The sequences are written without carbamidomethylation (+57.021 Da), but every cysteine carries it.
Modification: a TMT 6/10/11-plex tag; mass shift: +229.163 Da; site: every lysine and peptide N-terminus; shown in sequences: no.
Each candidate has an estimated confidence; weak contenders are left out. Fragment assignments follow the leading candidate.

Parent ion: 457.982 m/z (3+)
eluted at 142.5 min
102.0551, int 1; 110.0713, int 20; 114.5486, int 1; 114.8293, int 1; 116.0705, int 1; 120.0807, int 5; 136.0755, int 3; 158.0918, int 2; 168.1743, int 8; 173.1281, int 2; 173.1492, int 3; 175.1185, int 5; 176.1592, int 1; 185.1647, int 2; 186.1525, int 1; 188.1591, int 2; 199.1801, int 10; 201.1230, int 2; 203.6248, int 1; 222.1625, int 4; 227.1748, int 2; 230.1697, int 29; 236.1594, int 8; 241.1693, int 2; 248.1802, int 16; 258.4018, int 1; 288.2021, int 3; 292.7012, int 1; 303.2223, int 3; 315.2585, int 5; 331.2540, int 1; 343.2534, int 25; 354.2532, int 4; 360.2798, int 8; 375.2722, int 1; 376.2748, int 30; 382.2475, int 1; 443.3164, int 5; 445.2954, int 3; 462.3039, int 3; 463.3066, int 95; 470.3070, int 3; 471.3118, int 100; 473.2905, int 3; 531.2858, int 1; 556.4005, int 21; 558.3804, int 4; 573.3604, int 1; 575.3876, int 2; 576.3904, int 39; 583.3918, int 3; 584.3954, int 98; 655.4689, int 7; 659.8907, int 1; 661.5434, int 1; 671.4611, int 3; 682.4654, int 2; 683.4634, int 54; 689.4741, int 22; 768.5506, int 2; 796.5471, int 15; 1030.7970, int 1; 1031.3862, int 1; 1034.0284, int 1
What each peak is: 376.2748 (y1), 463.3066 (y2), 576.3904 (y3), 689.4741 (y4), 343.2534 (b1), 471.3118 (b2), 584.3954 (b3), 683.4634 (b4), 796.5471 (b5), 445.2954 (y2-H2O), 558.3804 (y3-H2O), 671.4611 (y4-H2O), 315.2585 (a1), 443.3164 (a2), 556.4005 (a3), 655.4689 (a4), 768.5506 (a5), 173.1281 (int. LS-CO), 199.1801 (int. LL-CO), 201.1230 (int. LS), 227.1748 (int. LL), 230.1697 (tag ion)
Top hit: LQLVLLSK
Match probability: 99%
Mods: only the fixed ones | Molecular formula: C59[13C]8H120N12[15N]2O15 | Calculated mass: 1370.9267 Da | Share of listed intensity explained: 81% | Protein's organism: Mus musculus | Observed mass: 1370.924 Da

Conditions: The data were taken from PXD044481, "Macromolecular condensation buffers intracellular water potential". Species: Mus musculus. Experimental condition: material: primary lung fibroblasts; tmt channels: control, hypoosmotic, hyperosmotic, low temperature, high temperature (duplicates) mixed in one run. Peptides were generated by digestion with trypsin. Measured on Q Exactive (HCD).